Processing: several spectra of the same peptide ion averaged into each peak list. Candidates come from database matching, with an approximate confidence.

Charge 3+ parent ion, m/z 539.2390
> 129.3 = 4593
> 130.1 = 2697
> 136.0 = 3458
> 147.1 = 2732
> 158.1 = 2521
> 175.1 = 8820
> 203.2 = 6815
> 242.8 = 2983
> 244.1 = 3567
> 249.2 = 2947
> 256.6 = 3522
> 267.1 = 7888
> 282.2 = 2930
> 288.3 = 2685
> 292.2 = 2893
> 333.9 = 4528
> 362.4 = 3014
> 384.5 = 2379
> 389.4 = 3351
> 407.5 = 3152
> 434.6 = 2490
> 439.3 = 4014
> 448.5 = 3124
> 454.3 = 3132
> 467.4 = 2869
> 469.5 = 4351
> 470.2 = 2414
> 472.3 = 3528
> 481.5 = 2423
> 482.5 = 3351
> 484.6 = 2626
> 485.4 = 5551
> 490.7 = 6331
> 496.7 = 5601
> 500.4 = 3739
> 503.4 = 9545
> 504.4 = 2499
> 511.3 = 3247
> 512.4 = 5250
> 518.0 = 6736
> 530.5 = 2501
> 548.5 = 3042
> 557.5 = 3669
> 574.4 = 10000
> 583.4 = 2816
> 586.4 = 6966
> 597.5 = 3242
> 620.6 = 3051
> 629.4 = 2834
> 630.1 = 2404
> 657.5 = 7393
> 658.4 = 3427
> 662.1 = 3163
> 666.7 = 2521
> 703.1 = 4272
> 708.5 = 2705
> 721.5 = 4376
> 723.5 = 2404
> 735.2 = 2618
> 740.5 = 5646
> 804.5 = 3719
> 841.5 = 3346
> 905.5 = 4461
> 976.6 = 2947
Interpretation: M[+15.9949]FGSHATM[+15.9949]M[+15.9949]ANTLR (prob. 0.99)
Theoretical neutral mass: 1614.6953 Da; Explained intensity: 30%; Residues the ladder does not order: F2-S4, H5-A6
Fragment matches:
158.1: y1-NH3
175.1: y1
267.1: a2
288.3: y2
389.4: y3
434.6: y7++
439.3: b4
448.5: b8++
485.4: y8++
503.4: y4
504.4: y4 iso1
557.5: b10++
574.4: y5
629.4: b6-H2O
721.5: y6
735.2: y13++

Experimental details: Species: Zea mays. The experiment used HCD for fragmentation. Fragments were measured at unit resolution, so match them within 0.5 m/z.